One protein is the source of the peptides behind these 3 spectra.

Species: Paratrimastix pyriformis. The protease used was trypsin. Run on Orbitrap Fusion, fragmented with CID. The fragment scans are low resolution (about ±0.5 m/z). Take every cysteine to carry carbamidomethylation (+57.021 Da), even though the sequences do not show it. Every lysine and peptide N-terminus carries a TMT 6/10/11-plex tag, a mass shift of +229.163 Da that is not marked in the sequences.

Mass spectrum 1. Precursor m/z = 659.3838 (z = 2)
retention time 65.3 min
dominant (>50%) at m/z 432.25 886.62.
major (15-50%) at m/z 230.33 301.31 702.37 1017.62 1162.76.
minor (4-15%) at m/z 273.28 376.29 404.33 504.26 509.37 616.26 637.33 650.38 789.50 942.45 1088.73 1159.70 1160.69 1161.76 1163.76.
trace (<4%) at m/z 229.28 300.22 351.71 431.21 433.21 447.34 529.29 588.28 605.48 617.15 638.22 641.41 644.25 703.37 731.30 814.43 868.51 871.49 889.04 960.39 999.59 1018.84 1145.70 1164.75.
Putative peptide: AMPSPTGAK (prob. 99%)
What each peak is: 273.28 = a1; 301.31 = b1; 351.71 = y5(2+); 376.29 = y1; 404.33 = a2; 432.25 = b2; 433.21 = b2+i; 447.34 = y2; 504.26 = y3; 509.37 = y8(2+); 529.29 = b3; 605.48 = y4; 616.26 = b4; 617.15 = b4+i; 650.38 = precursor-18(2+); 702.37 = y5; 703.37 = y5+i; 789.50 = y6; 814.43 = b6; 868.51 = y7-18; 871.49 = b7; 886.62 = y7; 942.45 = b8; 1017.62 = y8

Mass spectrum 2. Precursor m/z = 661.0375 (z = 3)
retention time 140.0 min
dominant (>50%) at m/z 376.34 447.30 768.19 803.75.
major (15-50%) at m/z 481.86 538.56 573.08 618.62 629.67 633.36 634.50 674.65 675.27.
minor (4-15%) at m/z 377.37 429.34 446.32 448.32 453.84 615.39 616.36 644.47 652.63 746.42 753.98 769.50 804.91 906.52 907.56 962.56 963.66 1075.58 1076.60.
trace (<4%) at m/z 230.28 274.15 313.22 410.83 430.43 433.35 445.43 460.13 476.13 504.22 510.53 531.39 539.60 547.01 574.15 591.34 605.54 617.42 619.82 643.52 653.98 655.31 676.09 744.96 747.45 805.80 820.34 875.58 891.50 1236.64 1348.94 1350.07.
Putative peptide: FVDTQAAICLWAK (prob. 99%)
What each peak is: 376.34 = y1; 377.37 = y1+i; 429.34 = y2-18; 430.43 = y2-18+i; 446.32 = b6(2+); 447.30 = y2; 453.84 = y5(2+); 481.86 = b7(2+); 510.53 = y6(2+); 538.56 = b8(2+); 591.34 = b3; 615.39 = y3-18; 618.62 = b9(2+); 633.36 = y3; 634.50 = y3+i; 674.65 = b10(2+); 746.42 = y4; 747.45 = y4+i; 768.19 = b11(2+); 803.75 = b12(2+); 820.34 = b5; 891.50 = b6; 906.52 = y5; 907.56 = y5+i; 962.56 = b7; 963.66 = b7+i; 1075.58 = b8; 1076.60 = b8+i

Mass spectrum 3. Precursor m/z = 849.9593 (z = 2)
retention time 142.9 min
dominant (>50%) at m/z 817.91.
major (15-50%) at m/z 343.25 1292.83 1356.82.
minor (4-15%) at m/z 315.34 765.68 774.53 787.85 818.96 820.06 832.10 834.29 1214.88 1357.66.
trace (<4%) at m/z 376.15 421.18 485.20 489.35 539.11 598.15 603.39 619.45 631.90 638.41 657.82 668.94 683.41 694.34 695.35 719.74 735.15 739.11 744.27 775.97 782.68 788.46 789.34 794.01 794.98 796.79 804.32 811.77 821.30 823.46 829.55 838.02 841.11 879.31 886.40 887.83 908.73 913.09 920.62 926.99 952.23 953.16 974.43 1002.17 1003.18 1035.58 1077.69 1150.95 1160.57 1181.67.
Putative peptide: IPVVSNLFDM[Oxidation]YR (prob. 95%)
What each peak is: 315.34 = a1; 343.25 = b1; 485.20 = y3; 638.41 = b4; 974.43 = y7; 1160.57 = y9; 1356.82 = y11; 1357.66 = y11+i

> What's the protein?
Uncharacterized protein (PAPYR_8664, A0ABQ8UA89).

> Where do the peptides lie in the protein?
IPVVSNLFDMYR (166-177), FVDTQAAICLWAK (178-190), AMPSPTGAK (227-235).

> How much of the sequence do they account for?
They cover 7% of the protein, 34 of its 456 residues.